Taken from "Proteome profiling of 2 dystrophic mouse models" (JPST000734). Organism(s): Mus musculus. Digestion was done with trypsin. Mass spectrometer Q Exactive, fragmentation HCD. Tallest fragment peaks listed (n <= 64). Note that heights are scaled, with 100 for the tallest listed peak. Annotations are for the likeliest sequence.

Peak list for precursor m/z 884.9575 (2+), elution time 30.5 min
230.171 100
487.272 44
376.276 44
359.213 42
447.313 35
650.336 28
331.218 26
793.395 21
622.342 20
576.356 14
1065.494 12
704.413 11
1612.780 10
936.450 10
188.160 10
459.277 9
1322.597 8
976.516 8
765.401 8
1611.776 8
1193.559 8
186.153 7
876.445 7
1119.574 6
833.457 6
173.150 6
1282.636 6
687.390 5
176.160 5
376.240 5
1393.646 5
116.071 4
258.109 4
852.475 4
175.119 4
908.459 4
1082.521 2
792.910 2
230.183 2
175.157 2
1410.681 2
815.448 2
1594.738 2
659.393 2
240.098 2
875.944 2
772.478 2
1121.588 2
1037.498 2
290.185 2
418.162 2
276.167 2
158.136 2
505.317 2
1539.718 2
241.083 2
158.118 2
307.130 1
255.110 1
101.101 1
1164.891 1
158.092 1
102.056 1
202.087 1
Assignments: y(1) +K(+229.16) = 376.276, y(2) +A = 447.313, y(3) +E = 576.356, y(4) +Q = 704.413, y(5) +E = 833.457, y(6) +E(+14.02) = 976.516, y(7) +E(+14.02) = 1119.574, y(8) +Y = 1282.636, b(1) +(+229.16)-E = 359.213, b(2) +Q = 487.272, b(3) +Y = 650.336, b(4) +E(+14.02) = 793.395, b(5) +E(+14.02) = 936.450, b(6) +E = 1065.494, b(7) +Q = 1193.559, b(8) +E = 1322.597, b(9) +A = 1393.646, y(4)-NH3 = 687.390, y(5)-H2O = 815.448, a(1) = 331.218, a(2) = 459.277, a(3) = 622.342, a(4) = 765.401, a(5) = 908.459, a(6) = 1037.498, precursor-H2O++ = 875.944, precursor-NH3++ = 876.445, int. EQ-H2O = 240.098, int. EQ = 258.109, int. YE(+14.02) = 307.130, imm. E = 102.056, tag ion = 230.171
Peptide matches:
1) (+229.16)-EQYE(+14.02)E(+14.02)EQEAK(+229.16), 0.90
Modifications: a TMT 6/10/11-plex tag on the N-terminus, methylation on E4, methylation on E5 and a TMT 6/10/11-plex tag on K10; Calculated monoisotopic mass: 1767.8933 Da; Mass error: +4.1 ppm; Share of listed intensity explained: 83%; Observed mass: 1767.900 Da; Residues whose order the peaks leave open: none